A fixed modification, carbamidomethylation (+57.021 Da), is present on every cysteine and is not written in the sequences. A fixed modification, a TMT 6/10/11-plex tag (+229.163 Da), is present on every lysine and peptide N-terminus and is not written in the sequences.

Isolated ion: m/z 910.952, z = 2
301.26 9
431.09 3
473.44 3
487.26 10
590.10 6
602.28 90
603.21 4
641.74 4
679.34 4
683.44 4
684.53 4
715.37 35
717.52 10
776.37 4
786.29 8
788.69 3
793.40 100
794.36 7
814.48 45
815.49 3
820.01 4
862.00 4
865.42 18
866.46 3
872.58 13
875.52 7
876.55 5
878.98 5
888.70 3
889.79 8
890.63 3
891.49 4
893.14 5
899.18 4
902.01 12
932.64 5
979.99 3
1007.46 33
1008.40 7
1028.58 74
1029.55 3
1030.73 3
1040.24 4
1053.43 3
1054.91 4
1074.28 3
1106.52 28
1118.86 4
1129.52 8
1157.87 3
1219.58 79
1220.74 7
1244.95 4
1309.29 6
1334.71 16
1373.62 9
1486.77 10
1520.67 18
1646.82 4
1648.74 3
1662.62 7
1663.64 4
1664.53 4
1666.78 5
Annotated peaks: [(301.26, "b1"), (487.26, "b2"), (602.28, "b3"), (603.21, "b3 iso1"), (679.34, "y5"), (715.37, "b4"), (776.37, "y6-NH3"), (793.40, "y6"), (794.36, "y6 iso1"), (814.48, "b5"), (815.49, "b5 iso1"), (902.01, "parent-H2O^2"), (1007.46, "y8"), (1008.40, "y8 iso1"), (1028.58, "b7"), (1029.55, "b7 iso1"), (1106.52, "y9"), (1219.58, "y10"), (1220.74, "y10 iso1"), (1334.71, "y11"), (1373.62, "b10"), (1486.77, "b11"), (1520.67, "y12"), (1646.82, "b12")]
Candidate peptides: {"AWDIVVDNCAICR": 0.99}
PTMs: only the fixed ones
Molecular formula: C75[13C]4H126N21[15N]O23S2
Theoretical neutral mass: 1819.8912 Da
Cleavages seen: 10 of 12
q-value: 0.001
Taxon: Homo sapiens
Neutral mass: 1819.889 Da
Order taken from the database: V6-D7, C9-A10

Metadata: Material from Homo sapiens was analysed. Sample conditions: fraction: 5. The proteins underwent trypsin digestion. The mass spectrometer used was Orbitrap Fusion Lumos, with CID as the fragmentation method. MS2 resolution: low (0.5 m/z tolerance).